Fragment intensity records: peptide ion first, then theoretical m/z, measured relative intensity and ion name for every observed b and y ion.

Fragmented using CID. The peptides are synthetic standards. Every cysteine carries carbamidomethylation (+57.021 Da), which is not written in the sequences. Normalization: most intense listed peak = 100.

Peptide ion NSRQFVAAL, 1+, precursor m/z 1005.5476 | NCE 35
358.183 / 20% [b3],
486.242 / 10% [b4],
633.310 / 14% [b5],
732.379 / 10% [b6],
803.416 / 20% [b7],
804.473 / 27% [y7],
874.453 / 100% [b8],
891.505 / 18% [y8]

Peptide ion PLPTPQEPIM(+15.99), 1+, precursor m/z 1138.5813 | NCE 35
376.190 / 17% [y3],
505.233 / 5% [y4],
506.297 / 1% [b5],
634.356 / 5% [b6],
730.344 / 97% [y6],
763.398 / 52% [b7],
831.392 / 3% [y7],
860.451 / 1% [b8],
928.444 / 100% [y8],
973.535 / 30% [b9],
1041.529 / 5% [y9]

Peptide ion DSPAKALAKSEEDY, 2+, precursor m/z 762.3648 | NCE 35
297.108 / 9% [y2],
371.156 / 4% [b4],
426.151 / 2% [y3],
499.251 / 3% [b5],
513.243 / 6% [y9++],
549.793 / 1% [b11++],
555.193 / 1% [y4],
570.288 / 5% [b6],
577.290 / 6% [y10++],
612.809 / 2% [y11++],
614.314 / 21% [b12++],
642.225 / 7% [y5],
661.335 / 52% [y12++],
671.828 / 64% [b13++],
683.372 / 11% [b7],
704.851 / 100% [y13++],
754.409 / 5% [b8],
770.320 / 12% [y6],
841.357 / 27% [y7],
882.504 / 13% [b9],
954.441 / 22% [y8],
969.536 / 3% [b10],
1025.479 / 38% [y9],
1098.579 / 6% [b11],
1153.573 / 8% [y10],
1224.611 / 3% [y11],
1227.622 / 2% [b12],
1321.663 / 1% [y12]